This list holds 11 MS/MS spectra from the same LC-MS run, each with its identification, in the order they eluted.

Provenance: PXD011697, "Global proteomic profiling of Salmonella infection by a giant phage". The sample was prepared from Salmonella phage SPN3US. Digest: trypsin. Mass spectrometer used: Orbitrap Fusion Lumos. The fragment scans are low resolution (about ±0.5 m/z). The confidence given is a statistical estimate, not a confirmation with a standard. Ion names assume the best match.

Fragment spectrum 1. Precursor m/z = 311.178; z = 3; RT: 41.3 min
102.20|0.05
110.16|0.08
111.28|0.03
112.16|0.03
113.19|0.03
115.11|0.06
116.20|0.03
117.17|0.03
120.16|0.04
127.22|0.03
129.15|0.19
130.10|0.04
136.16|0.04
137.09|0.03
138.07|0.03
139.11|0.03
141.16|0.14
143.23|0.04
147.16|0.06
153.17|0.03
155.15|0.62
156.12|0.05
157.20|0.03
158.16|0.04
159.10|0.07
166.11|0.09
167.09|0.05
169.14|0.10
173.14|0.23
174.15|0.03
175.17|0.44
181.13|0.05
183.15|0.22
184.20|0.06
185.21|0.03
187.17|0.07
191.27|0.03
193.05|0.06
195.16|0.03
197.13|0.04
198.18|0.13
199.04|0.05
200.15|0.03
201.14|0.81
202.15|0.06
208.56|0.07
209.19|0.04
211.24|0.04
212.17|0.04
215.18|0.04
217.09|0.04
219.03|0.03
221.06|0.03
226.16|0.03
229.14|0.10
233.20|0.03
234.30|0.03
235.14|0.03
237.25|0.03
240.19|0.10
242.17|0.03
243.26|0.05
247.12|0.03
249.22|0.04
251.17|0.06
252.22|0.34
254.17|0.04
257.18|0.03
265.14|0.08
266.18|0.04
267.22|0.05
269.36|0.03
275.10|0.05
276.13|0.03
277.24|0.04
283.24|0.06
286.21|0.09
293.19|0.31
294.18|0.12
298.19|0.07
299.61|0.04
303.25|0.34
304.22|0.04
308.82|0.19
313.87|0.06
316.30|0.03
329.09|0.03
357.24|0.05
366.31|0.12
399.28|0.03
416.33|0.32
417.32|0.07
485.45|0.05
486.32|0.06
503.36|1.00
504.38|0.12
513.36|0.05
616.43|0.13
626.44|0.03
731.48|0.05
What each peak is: y1 (175.17), y2 (303.25), y3 (416.33), y4 (503.36), y4++ (252.22), y5 (616.43), y5++ (308.82), y6 (731.48), y6++ (366.31), b2 (201.14), y2-NH3 (286.21), b2-H2O (183.15), a2 (173.14), y3 iso1 (417.32), y4 iso1 (504.38)
Top hit: EADLSLKR
ID confidence: 0.99
Modified residues: none | Measured neutral mass: 930.512 Da

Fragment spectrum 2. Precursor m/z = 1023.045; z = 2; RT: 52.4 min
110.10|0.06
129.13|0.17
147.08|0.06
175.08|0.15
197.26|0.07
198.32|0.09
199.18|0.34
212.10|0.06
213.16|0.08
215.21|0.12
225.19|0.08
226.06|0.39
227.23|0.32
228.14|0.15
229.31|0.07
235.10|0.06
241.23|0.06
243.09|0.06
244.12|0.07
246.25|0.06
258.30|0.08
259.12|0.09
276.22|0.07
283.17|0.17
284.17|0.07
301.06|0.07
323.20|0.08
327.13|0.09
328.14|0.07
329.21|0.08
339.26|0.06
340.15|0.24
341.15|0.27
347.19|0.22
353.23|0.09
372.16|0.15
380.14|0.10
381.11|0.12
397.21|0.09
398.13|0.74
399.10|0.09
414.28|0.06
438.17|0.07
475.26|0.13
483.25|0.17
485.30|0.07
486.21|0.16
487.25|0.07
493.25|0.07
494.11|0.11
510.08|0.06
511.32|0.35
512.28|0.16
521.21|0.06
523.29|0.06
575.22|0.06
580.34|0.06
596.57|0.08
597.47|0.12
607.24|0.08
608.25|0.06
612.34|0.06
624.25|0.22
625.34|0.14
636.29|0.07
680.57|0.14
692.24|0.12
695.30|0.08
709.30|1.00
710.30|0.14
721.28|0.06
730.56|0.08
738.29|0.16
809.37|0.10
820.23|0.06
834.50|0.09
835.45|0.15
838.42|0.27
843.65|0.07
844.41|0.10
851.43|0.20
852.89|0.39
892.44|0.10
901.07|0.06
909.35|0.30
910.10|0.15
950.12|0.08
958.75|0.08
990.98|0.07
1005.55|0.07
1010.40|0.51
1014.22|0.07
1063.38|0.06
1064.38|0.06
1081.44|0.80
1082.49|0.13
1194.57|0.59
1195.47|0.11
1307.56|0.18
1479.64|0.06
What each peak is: y1 (175.08), y2 (276.22), y3 (347.19), y4 (475.26), y5 (612.34), y6 (709.30), y7 (838.42), y8 (909.35), y9 (1010.40), y10 (1081.44), y11 (1194.57), y12 (1307.56), y14 (1479.64), y16++ (852.89), b3 (341.15), b4 (438.17), b7 (738.29), b8 (851.43), y2-NH3 (259.12), y3-H2O (329.21), y6-NH3 (692.24), y8-NH3 (892.44), y10-H2O (1063.38), y10-NH3 (1064.38), b3-H2O (323.20), b7-NH3 (721.28), b8-NH3 (834.50), a2 (199.18), imm. H (110.10), y10 iso1 (1082.49), y11 iso1 (1195.47)
Top hit: IINPQGDIIATAEPHQATR
ID confidence: 0.99
Modified residues: none | Measured neutral mass: 2044.075 Da

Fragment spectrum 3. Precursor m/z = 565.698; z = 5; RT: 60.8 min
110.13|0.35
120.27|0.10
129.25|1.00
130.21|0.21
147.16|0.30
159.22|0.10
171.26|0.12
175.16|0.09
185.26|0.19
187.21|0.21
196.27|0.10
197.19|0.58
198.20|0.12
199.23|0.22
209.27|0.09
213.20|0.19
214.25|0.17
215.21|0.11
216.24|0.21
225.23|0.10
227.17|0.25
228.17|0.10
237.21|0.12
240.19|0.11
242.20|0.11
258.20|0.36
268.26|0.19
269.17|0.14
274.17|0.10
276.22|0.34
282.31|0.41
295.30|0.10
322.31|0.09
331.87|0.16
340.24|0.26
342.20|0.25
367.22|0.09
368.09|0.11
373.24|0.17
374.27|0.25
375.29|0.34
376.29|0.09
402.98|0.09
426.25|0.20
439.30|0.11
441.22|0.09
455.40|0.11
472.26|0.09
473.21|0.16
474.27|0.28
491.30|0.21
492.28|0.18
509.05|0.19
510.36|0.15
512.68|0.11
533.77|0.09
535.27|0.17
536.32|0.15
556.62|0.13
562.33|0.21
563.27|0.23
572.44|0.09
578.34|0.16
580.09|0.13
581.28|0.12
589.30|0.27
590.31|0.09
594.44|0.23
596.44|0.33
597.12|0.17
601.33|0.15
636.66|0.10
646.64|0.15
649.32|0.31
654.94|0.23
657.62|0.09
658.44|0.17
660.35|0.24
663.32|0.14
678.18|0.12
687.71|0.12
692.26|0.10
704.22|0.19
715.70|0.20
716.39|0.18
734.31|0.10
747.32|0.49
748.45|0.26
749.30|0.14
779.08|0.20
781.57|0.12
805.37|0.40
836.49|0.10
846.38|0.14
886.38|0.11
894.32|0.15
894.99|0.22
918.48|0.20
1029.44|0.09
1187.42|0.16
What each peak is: y1 (147.16), y2 (276.22), y3 (375.29), y4 (474.27), y5 (589.30), y6 (660.35), y7 (747.32), y8 (846.38), y11 (1187.42), y14++ (781.57), b2 (242.20), b9++ (455.40), b4-H2O (426.25), b5-H2O (563.27), b7-NH3 (734.31), b8-NH3 (805.37), parent-H2O^5 (562.33), imm. H (110.13), y3 iso1 (376.29), y5 iso1 (590.31), y7 iso1 (748.45)
Top hit: QLAMHVAASKPEFVKPEDVSADVVEK
ID confidence: 0.99
Modified residues: none | Measured neutral mass: 2823.454 Da

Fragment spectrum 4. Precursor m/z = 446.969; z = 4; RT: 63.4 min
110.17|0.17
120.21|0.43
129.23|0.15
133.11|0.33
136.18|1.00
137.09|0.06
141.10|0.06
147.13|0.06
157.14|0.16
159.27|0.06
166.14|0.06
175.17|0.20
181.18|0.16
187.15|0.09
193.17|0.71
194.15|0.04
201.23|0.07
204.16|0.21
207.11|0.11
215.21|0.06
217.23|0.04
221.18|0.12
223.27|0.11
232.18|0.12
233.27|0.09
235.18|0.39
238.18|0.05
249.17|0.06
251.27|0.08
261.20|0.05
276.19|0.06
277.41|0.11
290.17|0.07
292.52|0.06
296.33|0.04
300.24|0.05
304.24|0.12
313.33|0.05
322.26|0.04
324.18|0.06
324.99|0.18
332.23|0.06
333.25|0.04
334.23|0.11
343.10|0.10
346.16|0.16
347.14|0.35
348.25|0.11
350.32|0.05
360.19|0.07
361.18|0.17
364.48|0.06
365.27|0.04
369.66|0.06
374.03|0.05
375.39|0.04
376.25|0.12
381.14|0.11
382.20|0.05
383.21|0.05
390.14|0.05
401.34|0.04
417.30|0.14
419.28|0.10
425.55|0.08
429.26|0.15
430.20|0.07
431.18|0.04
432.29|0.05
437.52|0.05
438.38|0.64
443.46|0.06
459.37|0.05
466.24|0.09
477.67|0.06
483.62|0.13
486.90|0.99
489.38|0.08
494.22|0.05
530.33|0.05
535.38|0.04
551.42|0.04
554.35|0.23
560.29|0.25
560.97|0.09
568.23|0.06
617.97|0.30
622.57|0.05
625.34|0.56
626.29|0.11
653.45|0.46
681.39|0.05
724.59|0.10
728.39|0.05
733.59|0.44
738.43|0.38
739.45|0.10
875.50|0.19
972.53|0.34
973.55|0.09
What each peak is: y1 (175.17), y2 (304.24), y3 (417.30), y4 (554.35), y5 (625.34), y6 (738.43), y7 (875.50), y7++ (438.38), y8 (972.53), y8++ (486.90), y9++ (560.29), y10++ (617.97), y11++ (653.45), y12++ (733.59), y12+++ (489.38), b2 (157.14), imm. H (110.17), imm. F (120.21), imm. Y (136.18), y5 iso1 (626.29), y6 iso1 (739.45), y8 iso1 (973.55)
Top hit: VGYC[Carbamidomethyl]ADFPHIAHLER
ID confidence: 0.99
Modified residues: carbamidomethylation on C4 | Measured neutral mass: 1783.847 Da

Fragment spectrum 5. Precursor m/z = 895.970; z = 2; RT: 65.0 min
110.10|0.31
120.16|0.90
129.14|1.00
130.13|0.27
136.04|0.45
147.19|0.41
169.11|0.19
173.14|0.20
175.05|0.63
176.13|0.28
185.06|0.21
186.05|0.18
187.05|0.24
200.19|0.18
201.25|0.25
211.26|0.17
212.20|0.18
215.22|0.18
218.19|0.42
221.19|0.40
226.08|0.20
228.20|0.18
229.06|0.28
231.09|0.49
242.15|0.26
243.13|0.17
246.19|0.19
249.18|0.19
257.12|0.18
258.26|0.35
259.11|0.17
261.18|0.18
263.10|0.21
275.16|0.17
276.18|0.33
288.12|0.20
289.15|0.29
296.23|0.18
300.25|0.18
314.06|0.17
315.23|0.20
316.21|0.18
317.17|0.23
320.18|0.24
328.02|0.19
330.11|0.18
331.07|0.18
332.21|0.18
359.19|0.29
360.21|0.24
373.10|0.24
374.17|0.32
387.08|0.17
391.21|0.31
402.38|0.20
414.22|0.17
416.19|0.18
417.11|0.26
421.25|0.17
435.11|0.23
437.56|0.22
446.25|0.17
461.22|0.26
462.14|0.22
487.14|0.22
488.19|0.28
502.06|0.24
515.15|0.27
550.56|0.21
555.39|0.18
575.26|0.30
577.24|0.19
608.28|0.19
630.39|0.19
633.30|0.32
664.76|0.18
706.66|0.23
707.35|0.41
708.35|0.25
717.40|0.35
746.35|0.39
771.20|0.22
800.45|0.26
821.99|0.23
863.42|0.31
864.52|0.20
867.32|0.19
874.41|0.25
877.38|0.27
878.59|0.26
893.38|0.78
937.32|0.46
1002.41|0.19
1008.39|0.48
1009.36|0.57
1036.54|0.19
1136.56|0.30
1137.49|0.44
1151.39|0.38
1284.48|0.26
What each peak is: y1 (147.19), y2 (218.19), y3 (317.17), y4 (446.25), y5 (575.26), b5 (633.30), b6 (746.35), b7 (874.41), b8 (1002.41), y2-H2O (200.19), y3-NH3 (300.25), a1 (129.14), a2 (242.15), imm. Y (136.04)
Top hit: RLAEYIQQVDEEVAK
ID confidence: 0.99
Modified residues: none | Measured neutral mass: 1789.925 Da

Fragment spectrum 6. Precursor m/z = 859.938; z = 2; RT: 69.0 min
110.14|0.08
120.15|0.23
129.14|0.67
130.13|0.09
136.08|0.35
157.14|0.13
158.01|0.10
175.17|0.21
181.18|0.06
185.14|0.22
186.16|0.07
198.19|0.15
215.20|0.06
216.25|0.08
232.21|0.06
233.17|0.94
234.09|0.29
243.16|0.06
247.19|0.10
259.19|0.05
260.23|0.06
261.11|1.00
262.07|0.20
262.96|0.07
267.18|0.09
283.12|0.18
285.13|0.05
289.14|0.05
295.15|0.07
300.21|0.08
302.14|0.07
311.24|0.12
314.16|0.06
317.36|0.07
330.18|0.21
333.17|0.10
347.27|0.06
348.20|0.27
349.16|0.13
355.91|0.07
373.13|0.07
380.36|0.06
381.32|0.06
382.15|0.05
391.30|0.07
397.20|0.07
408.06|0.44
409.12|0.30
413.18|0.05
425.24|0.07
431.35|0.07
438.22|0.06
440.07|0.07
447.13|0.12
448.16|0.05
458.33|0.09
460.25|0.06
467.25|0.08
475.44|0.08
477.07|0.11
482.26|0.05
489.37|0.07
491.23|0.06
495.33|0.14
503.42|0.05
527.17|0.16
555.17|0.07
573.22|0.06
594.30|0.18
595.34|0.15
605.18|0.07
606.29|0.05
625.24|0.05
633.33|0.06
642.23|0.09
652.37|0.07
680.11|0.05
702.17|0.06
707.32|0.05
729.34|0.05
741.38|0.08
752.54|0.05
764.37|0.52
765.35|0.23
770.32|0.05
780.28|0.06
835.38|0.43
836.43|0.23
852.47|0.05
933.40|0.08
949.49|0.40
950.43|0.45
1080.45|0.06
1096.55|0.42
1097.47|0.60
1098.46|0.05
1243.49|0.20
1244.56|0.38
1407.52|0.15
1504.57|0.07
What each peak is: y1 (175.17), y2 (232.21), y3 (333.17), y4 (447.13), y5 (594.30), y6 (707.32), y7 (764.37), y8 (835.38), y9 (949.49), y9++ (475.44), y10 (1096.55), y11 (1243.49), b2 (216.25), b6 (770.32), y1-H2O (157.14), y2-NH3 (215.20), b2-H2O (198.19), b3-H2O (295.15), b4-H2O (458.33), a3 (285.13), imm. F (120.15), imm. Y (136.08), y7 iso1 (765.35), y8 iso1 (836.43)
Top hit: KSPYFFNAGLFNTGR
ID confidence: 0.99
Modified residues: none | Measured neutral mass: 1717.861 Da

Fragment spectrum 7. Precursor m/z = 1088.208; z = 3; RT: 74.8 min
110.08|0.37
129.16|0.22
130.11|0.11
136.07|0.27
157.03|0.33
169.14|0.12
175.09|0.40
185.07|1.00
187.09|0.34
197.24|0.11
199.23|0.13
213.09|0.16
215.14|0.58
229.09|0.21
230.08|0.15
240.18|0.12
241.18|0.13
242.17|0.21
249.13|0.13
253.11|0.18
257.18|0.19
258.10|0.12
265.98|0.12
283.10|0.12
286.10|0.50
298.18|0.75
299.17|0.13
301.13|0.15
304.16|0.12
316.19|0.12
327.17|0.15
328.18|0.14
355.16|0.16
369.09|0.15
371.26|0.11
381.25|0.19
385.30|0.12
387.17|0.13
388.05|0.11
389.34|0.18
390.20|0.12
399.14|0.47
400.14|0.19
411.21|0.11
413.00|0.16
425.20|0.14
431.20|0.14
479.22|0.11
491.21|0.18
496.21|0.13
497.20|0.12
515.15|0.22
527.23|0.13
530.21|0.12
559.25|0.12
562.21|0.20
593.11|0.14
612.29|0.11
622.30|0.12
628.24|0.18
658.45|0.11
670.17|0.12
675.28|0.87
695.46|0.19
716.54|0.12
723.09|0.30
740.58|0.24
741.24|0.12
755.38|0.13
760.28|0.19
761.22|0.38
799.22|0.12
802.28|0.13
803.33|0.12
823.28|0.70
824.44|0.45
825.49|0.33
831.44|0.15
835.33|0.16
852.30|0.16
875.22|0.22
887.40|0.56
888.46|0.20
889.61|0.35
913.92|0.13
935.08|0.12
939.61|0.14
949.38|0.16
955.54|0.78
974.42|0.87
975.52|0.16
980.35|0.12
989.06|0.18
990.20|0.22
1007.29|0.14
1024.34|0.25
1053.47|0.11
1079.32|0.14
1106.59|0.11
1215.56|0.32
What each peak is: y1 (175.09), y3 (390.20), y4 (491.21), y5 (562.21), y6 (675.28), y8 (887.40), y9 (974.42), y11 (1215.56), y16++ (913.92), y25+++ (955.54), b2 (185.07), b3 (298.18), b4 (399.14), b5 (496.21), y2-NH3 (286.10), a2 or y1-H2O (157.03), imm. H (110.08), y8 iso1 (888.46), y9 iso1 (975.52)
Top hit: LALTPMGTQAHEWFQAHQQISPDLATSQR
ID confidence: 0.99
Modified residues: none | Measured neutral mass: 3261.602 Da

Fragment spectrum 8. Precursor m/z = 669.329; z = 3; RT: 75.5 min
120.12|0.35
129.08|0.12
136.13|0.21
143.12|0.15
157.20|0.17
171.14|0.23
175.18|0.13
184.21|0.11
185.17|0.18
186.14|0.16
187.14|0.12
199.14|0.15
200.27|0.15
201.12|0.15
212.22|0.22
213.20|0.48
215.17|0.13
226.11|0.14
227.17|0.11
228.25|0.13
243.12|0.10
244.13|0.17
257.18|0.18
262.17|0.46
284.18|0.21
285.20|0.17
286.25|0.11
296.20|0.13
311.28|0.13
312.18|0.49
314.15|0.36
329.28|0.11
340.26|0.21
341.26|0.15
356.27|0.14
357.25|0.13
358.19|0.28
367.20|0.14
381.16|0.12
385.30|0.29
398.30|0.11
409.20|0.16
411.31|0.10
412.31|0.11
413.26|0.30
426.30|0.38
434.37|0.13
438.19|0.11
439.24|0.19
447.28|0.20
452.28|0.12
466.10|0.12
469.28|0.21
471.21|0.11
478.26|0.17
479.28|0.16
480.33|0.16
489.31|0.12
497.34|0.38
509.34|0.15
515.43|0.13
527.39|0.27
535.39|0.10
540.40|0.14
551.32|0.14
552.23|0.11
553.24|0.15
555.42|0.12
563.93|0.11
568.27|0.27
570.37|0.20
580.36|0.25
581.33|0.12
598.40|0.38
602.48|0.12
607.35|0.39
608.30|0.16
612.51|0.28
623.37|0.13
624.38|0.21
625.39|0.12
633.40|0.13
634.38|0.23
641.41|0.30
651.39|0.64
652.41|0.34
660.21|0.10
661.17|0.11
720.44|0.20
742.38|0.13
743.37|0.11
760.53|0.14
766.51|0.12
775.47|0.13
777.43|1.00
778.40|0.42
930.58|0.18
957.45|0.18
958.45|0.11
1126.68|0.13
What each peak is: y1 (175.18), y2 (262.17), y4 (478.26), y5 (607.35), y6 (720.44), y7 (777.43), b5 (489.31), y1-H2O (157.20), b5-H2O (471.21), b8-H2O (742.38), y5 iso1 (608.30), y7 iso1 (778.40)
Top hit: TGNTDSLALENIGLETDSR
ID confidence: 0.90
Modified residues: none | Measured neutral mass: 2004.965 Da

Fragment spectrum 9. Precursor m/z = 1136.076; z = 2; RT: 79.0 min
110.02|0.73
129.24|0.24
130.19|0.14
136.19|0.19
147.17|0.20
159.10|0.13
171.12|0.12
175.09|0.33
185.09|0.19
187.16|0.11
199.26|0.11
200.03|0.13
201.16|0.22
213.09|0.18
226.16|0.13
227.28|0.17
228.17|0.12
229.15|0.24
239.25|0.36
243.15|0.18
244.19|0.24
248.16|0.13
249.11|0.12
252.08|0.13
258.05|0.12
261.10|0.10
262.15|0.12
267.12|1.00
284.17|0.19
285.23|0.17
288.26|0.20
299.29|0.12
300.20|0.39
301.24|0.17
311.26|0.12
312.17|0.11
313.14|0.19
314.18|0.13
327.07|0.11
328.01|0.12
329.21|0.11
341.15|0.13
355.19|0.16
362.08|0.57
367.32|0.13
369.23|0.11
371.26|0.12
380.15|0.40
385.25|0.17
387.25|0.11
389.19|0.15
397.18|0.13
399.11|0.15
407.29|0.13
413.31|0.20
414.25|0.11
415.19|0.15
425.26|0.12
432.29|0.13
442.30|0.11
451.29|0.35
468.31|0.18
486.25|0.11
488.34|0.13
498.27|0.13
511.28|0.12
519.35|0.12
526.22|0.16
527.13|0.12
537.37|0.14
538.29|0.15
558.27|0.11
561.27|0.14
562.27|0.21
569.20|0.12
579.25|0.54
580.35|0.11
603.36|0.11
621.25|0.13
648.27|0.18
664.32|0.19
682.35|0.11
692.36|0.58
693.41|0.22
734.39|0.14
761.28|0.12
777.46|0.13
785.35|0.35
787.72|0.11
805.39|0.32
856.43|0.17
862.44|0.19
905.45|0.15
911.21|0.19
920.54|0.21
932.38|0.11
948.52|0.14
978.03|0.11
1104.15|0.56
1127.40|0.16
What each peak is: y1 (147.17), y2 (248.16), y4 (432.29), y5 (519.35), y6 (648.27), y7 (785.35), y8 (856.43), b2 (267.12), b3 (380.15), b4 (451.29), b5 (579.25), b6 (692.36), b7 (805.39), b8 (862.44), y4-NH3 (415.19), b3-H2O (362.08), b5-H2O (561.27), b5-NH3 (562.27), a2 (239.25), a6 (664.32), a7 (777.46), imm. Y (136.19), b5 iso1 (580.35), b6 iso1 (693.41)
Top hit: HELAQLLGFENYAHESLATK
ID confidence: 0.99
Modified residues: none | Measured neutral mass: 2270.137 Da

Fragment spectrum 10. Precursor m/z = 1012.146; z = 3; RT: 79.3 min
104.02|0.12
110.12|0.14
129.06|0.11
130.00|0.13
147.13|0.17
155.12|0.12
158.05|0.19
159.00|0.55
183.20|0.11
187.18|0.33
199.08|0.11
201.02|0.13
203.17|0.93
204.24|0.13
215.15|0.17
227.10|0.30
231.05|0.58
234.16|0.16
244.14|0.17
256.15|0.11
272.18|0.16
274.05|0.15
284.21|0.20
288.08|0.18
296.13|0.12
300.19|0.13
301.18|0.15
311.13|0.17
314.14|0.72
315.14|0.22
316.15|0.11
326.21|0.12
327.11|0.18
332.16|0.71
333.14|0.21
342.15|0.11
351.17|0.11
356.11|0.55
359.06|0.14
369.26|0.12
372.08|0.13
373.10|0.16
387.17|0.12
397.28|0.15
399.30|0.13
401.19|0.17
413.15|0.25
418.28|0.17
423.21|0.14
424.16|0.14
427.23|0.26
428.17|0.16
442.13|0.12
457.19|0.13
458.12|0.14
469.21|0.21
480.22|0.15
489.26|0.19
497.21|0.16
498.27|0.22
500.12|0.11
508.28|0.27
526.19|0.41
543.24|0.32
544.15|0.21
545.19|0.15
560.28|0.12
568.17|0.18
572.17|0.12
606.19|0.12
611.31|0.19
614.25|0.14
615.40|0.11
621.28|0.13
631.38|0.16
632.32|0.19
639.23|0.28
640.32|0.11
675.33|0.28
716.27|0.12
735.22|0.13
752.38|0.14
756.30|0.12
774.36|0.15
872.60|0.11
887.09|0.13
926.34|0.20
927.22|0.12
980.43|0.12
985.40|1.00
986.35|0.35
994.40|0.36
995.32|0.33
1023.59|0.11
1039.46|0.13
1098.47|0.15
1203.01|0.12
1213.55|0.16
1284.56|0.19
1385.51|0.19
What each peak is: y1 (147.13), y3 (423.21), y4 (560.28), y8 (994.40), y15++ (887.09), y17++ (1023.59), b2 (231.05), b3 (332.16), y1-H2O (129.06), y4-NH3 (543.24), b3-H2O (314.14), b4-H2O (427.23), a2 (203.17), y5 or b5 (631.38), y21++ or b21++ (1203.01), imm. M (104.02), imm. H (110.12), imm. W (159.00)
Top hit: MVTLWGDDASWLLDGENHPHEAHYLK
ID confidence: 0.90
Modified residues: none | Measured neutral mass: 3033.416 Da

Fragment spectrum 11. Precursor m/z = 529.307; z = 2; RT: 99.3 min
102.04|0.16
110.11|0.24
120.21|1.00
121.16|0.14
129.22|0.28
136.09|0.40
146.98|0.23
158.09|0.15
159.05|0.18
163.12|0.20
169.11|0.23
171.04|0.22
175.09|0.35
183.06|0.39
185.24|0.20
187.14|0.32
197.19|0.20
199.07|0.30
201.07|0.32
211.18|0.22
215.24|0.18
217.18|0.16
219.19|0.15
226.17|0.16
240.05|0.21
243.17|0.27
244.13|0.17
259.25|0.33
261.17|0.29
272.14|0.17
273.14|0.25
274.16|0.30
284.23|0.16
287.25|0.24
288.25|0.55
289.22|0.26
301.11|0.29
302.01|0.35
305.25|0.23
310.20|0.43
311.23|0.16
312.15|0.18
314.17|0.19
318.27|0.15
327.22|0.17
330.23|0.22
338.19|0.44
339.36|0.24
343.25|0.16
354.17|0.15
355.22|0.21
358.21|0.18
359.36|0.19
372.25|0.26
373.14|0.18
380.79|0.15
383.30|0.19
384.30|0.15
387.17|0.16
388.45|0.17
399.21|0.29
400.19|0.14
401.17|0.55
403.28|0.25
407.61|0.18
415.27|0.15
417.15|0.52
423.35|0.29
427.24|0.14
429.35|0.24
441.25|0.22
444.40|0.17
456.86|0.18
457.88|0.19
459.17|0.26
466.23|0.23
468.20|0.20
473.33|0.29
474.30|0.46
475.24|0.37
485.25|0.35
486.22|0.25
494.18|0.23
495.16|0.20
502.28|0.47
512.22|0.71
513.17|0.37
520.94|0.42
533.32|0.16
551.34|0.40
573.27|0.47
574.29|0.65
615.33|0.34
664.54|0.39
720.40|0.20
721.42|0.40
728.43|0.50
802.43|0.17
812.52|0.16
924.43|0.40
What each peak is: y1 (175.09), y2 (288.25), y3 (403.28), y4 (474.30), y5 (573.27), y6 (720.40), y7++ (417.15), b3 (338.19), b4 (485.25), y1-NH3 (158.09), b4-NH3 (468.20), a2 (197.19), a3 (310.20), imm. F (120.21)
Top hit: [Gln->pyro-Glu]-QLLFVADLR
ID confidence: 0.99
Modified residues: cyclisation to pyroglutamate on the N-terminus | Species: Salmonella phage | Measured neutral mass: 1056.599 Da